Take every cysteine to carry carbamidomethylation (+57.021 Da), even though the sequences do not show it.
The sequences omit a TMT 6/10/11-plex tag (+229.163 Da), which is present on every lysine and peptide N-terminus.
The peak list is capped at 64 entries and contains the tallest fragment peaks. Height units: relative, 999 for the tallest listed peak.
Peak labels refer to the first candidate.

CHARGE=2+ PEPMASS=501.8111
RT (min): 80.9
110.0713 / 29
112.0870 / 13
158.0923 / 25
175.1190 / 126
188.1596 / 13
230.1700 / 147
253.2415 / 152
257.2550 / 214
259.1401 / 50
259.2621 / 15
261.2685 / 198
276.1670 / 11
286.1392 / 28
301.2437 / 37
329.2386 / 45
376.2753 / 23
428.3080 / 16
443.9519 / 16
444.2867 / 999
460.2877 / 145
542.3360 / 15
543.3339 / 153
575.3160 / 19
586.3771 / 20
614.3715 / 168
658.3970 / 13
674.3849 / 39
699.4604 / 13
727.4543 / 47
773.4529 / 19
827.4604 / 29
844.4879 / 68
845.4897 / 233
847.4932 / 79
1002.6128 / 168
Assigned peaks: 175.1190 (y1 +R) | 276.1670 (y2 +T) | 460.2877 (y4 +AI) | 575.3160 (y5 +D) | 674.3849 (y6 +V) | 329.2386 (b1 +V) | 428.3080 (b2 +V) | 543.3339 (b3 +D) | 614.3715 (b4 +A) | 727.4543 (b5 +I) | 158.0923 (y1-NH3) | 259.1401 (y2-NH3) | 301.2437 (a1) | 586.3771 (a4) | 699.4604 (a5) | 1002.6128 (precursor) | 286.1392 (internal-VDA) | 112.0870 (immonium R-NH3) | 230.1700 (tag ion)
What it could be:
* VVDAITR, 0.99
Precursor mass error: +0.4 ppm; Bonds covered: 6 of 6; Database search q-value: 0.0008; Protein's organism: Mytilus galloprovincialis; Neutral mass: 1001.608 Da

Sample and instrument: The sample was obtained from Mytilus galloprovincialis. The sample: run type: fraction series; material: gills; mixed conditions: control, solvent control (acetone) and TDCPP 10 µg/L at 7 and 28 days; extract: high pH reversed-phase peptide fraction; fraction: fraction 4. The protease here was trypsin. Measured on LTQ Orbitrap Elite.